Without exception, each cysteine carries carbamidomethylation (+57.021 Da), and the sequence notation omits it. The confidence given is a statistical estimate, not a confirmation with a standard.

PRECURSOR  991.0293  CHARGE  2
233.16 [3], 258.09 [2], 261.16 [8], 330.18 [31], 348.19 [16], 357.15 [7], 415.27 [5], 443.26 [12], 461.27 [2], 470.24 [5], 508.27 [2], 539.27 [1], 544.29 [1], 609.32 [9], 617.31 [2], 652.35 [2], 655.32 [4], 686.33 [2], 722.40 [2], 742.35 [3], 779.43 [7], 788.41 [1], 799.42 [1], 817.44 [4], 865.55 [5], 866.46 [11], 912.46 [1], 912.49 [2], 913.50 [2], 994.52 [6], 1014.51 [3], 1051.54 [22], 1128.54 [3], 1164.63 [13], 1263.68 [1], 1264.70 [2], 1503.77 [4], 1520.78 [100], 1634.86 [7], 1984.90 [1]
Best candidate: FLSIPCVLGQSGITDFVK
Confidence in the match: almost certain, 99%
Formula: C91H145N21O26S; Precursor error: +2.5 ppm; Intensity explained: 87%; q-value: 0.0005; Organism: Mus musculus; Precursor neutral mass: 1980.044 Da; Termini: one end was not made by the enzyme; Order taken from the database: F1-L2, P5-C6, D15-K18
Peak assignments: 233.16 is a2, 258.09 is internal-PC, 261.16 is b2, 330.18 is b3-H2O, 348.19 is b3, 357.15 is internal-PCV, 443.26 is b4-H2O, 461.27 is b4, 470.24 is internal-IPCV, 508.27 is y4, 609.32 is y5, 655.32 is internal-PCVLGQ, 722.40 is y6, 779.43 is y7, 799.42 is b7-H2O, 817.44 is b7, 866.46 is y8, 912.49 is b8-H2O, 994.52 is y9, 1051.54 is y10, 1164.63 is y11, 1263.68 is y12, 1503.77 is y14-NH3, 1520.78 is y14

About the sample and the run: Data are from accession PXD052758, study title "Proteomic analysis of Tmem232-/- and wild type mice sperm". The sample was obtained from Mus musculus. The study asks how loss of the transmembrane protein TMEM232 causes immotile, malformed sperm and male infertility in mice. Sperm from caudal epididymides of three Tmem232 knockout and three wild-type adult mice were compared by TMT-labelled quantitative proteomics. Conditions of this sample: material: sperm from caudal epididymis; time: 8 weeks old; multiplexed genotypes: Tmem232 knockout and wild type. Proteins were cut into peptides with trypsin. Spectra from timsTOF Pro. Charge deconvolution was applied to those fragments whose charge was readable.